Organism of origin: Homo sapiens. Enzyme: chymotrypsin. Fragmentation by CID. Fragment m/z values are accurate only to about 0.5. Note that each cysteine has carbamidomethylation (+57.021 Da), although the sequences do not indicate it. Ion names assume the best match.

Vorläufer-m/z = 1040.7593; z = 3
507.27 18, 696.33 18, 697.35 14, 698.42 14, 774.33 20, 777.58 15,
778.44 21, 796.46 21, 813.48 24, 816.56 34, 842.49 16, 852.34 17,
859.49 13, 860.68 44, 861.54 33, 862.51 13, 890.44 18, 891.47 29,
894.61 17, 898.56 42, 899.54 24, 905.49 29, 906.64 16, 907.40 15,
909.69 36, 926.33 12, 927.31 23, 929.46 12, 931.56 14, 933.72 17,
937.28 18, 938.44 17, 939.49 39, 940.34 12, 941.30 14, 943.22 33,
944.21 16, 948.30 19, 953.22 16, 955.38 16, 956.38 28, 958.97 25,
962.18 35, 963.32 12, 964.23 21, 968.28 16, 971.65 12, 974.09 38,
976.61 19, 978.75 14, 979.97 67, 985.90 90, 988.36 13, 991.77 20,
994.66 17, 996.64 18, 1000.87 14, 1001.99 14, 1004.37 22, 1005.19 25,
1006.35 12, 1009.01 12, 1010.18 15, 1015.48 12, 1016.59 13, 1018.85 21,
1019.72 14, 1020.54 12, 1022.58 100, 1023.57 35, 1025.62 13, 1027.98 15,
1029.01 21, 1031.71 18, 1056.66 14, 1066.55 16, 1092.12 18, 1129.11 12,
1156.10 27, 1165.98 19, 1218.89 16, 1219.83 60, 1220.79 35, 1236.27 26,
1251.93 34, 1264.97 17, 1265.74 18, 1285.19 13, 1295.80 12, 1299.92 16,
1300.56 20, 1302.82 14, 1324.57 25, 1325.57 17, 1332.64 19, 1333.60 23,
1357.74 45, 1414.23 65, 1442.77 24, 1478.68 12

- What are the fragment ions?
  y9+ 1066.55, y21++ 1285.19, b6+ 778.44, b8+ +ED 1022.58, b13++ 842.49, b16++ +ENQ 1027.98, b17++ +K 1092.12, b18++ +Q 1156.10, b20++ +CQ 1299.92, b21++ +D 1357.74, b22++ +L 1414.23, b22+++ 943.22, b23++ +G 1442.77, b23+++ 962.18, b8-H2O+ 1004.37, y15++ or b21+++ 905.49, y16++ or b24+++ 985.90, b8+ M+1 1023.57

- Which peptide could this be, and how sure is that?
  VEHWPEEDECQDEENQKQCQDLGAF
Match confidence: very strong

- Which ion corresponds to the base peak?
  m/z 1022.58 corresponds to b8+, i.e. the first 8 residues (VEHWPEED), charge 1+.

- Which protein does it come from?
  Complement C3 (C3, P01024), residues 1628 to 1652.

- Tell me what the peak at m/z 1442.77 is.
  The ion b23++ accounts for m/z 1442.77: the first 23 residues (VEHWPEEDECQDEENQKQCQDLG), charge 2+.

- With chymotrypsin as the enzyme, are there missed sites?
  1, on the C-terminal side of L22.